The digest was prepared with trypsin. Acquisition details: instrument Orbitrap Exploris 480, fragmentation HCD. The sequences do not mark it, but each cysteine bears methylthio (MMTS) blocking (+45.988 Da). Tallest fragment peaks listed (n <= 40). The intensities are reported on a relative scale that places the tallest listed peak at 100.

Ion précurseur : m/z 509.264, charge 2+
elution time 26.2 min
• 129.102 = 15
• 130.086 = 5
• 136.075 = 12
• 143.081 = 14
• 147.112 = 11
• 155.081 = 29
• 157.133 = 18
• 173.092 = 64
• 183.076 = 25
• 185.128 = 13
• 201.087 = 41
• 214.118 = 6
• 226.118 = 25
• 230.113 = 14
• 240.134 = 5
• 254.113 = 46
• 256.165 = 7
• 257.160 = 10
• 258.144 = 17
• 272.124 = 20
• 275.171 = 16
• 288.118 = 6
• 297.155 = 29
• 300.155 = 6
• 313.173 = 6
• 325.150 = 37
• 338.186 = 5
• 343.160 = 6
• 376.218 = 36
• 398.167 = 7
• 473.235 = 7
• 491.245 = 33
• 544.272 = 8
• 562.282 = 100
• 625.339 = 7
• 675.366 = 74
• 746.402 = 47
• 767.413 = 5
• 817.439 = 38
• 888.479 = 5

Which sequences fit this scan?
#1 EAAALADTQK (confident)

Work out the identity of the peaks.
y1-H2O = 129.102; y1-NH3 = 130.086; int. AA = 143.081; y1 = 147.112; int. AL-CO = 157.133; a2 = 173.092; b2-H2O = 183.076; int. AL = 185.128; b2 = 201.087; int. AAA = 214.118; int. TQ = 230.113; b3-H2O = 254.113; int. AAL = 256.165; y2-H2O = 257.160; y2-NH3 = 258.144; b3 = 272.124; y2 = 275.171; int. ADT = 288.118; int. LAD = 300.155; b4-H2O = 325.150; y6(2+) = 338.186; b4 = 343.160; y3 = 376.218; y4-H2O = 473.235; y4 = 491.245; y5-H2O = 544.272; y5 = 562.282; y6 = 675.366; y7 = 746.402; y8 = 817.439; y9 = 888.479

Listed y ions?
y1, y2, y3, y4, y5, y6, y7, y8 and y9.

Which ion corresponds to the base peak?
The signal at m/z 562.282 is annotated y5: the last 5 residues (ADTQK), charge 1+.

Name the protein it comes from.
Uncharacterized protein (AXG93_3256s1110, A0A176VM78), residues 429 to 438; it is shared, with other genes numbering 1.

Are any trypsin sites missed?
Count: 0.